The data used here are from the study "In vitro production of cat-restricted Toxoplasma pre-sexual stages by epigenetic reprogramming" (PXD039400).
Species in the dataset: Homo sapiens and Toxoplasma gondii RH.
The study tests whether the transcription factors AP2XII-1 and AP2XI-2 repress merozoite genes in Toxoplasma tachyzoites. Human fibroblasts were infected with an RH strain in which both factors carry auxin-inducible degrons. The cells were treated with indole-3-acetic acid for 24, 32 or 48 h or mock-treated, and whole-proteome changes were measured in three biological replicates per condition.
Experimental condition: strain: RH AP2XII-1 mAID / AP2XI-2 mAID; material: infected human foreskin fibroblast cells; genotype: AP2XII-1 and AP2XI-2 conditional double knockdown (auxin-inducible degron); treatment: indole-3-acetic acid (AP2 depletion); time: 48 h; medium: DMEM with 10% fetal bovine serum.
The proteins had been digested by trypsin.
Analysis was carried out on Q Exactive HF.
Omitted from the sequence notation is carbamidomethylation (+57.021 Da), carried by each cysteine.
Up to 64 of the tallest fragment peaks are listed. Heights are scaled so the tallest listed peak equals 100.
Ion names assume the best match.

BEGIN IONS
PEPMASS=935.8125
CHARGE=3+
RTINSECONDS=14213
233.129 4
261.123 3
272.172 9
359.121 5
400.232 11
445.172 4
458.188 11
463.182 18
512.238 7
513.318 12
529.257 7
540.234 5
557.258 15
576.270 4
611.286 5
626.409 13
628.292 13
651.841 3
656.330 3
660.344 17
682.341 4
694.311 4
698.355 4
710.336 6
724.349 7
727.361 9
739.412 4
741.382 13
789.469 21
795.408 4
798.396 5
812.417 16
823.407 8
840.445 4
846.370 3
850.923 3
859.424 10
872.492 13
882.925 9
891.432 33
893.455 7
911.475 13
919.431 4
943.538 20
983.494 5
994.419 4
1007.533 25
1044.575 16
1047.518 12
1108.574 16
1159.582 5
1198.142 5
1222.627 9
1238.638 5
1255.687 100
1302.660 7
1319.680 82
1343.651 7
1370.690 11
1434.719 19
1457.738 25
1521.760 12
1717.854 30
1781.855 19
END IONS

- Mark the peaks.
    233.129 int(PY-CO)
  261.123 int(PY)
  272.172 y2
  359.121 int(DEN)
  400.232 y3
  458.188 b4
  463.182 int(PYSD)
  513.318 y4
  540.234 b5-NH3
  557.258 b5
  626.409 y5
  651.841 y11-NH3++
  656.330 b6
  660.344 y11++
  710.336 b7-NH3
  727.361 b7
  789.469 y6
  823.407 b8-NH3
  840.445 b8
  882.925 y15-NH3++
  891.432 y15++
  911.475 b9
  943.538 y8-CH4SO
  983.494 y17++
  1007.533 y8
  1108.574 y9
  1222.627 y10
  1255.687 y11-CH4SO
  1302.660 y11-NH3
  1319.680 y11
  1434.719 y12
  1457.738 y13-CH4SO
  1521.760 y13
  1717.854 y15-CH4SO
  1781.855 y15

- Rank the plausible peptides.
  VDENVVAIALPYSDPNTAM(ox)YIIQPR
Chance of being right: 99%